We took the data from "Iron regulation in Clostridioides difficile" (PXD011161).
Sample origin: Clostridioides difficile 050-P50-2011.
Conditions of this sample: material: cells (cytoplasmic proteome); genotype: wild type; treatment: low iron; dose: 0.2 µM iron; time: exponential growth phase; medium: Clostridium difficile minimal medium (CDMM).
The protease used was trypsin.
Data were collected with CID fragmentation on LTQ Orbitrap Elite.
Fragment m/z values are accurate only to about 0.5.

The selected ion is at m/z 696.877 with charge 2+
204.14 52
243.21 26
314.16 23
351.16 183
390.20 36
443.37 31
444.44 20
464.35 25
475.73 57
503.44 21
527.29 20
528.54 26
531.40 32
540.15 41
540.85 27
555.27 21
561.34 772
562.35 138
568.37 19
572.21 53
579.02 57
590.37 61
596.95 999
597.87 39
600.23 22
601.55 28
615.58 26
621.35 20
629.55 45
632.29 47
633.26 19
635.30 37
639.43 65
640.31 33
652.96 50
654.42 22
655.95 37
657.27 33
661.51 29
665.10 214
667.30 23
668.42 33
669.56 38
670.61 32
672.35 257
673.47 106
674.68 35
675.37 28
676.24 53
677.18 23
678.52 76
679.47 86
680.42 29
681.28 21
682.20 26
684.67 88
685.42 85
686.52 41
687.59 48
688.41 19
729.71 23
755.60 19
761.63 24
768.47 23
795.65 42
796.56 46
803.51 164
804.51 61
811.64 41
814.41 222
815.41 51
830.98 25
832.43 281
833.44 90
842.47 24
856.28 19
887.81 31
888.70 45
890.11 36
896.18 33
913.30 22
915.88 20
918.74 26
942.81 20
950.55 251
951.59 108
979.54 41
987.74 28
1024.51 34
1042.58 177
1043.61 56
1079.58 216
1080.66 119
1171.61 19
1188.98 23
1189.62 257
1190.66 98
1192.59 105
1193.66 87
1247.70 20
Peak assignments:
y2 +GK 204.14
y3 +F 351.16
y4 +I 464.35
y5 +P 561.34
y7 +LE 803.51
y8 +M[+15.9949] 950.55
y9 +E 1079.58
y10 +L 1192.59
y10^2+ 596.95
b3 +SIL 314.16
b4 +E 443.37
b5 +M[+15.9949] 590.37
b7 +LE 832.43
b9 +PI 1042.58
b10 +F 1189.62
y6-18 672.35
b5-18 572.21
b7-18 814.41
b9-18 1024.51
b10-18 1171.61
a6 675.37
y6-18 M+1 673.47
b7-18 M+1 815.41
b7 M+1 833.44
y8 M+1 951.59
b9 M+1 1043.61
y9 M+1 1080.66
b10 M+1 1190.66
y10 M+1 1193.66
Sequence: SILEM[+15.9949]LEPIFGK - confident
Modified residues: oxidation on M5
Calculated monoisotopic mass: 1391.7370 Da
Backbone bonds with an ion: 8 of 11
From protein: Flagellar M-ring protein (fliF, A0A9P3U153)
Position in protein: 260-271
Precursor neutral mass: 1391.739 Da
Order taken from the database: S1-I2, L6-E7, G11-K12